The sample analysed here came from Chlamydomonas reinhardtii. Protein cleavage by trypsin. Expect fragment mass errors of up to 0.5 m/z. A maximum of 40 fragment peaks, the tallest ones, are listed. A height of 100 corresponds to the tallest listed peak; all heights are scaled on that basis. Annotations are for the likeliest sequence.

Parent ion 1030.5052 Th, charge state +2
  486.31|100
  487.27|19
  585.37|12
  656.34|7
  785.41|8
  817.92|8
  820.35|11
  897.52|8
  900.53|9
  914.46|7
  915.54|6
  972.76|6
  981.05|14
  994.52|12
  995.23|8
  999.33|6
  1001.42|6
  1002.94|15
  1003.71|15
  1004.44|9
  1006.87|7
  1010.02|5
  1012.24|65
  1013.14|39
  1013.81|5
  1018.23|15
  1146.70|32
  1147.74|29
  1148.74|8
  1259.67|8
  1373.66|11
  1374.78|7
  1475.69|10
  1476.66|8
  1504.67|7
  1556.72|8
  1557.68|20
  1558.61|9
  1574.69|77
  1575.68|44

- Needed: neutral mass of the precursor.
  2058.996 Da, found by subtracting 1.00728 from the m/z and multiplying the difference by 2.

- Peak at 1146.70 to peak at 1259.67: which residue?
  Spacing 112.97 -> leucine or isoleucine (L/I), residue mass 113.08.

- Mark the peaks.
  486.31 is y4; 487.27 is y4 isotope; 585.37 is y5; 656.34 is y6; 785.41 is y7; 897.52 is b8-NH3; 900.53 is y8; 914.46 is b8; 1001.42 is a9; 1146.70 is y10; 1147.74 is y10 isotope; 1259.67 is y11; 1373.66 is y12; 1374.78 is y12 isotope; 1475.69 is b13; 1476.66 is b13 isotope; 1504.67 is y13; 1556.72 is b14-H2O; 1557.68 is b14-NH3; 1558.61 is b14-NH3 isotope; 1574.69 is b14; 1575.68 is b14 isotope

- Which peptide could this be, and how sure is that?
  1. LAEELMNLDMDEAVPLTR - 99%

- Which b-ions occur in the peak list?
  b8, b13 and b14.

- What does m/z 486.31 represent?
  m/z: 486.31 | Ion: y4 | Description: the last 4 residues (PLTR), charge 1+

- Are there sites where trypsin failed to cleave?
  No site was missed.

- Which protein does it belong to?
  Phosphoenolpyruvate carboxylase 2 (Ppc2, Q6R2V6), residues 74 to 91; it is shared, with other genes numbering 1.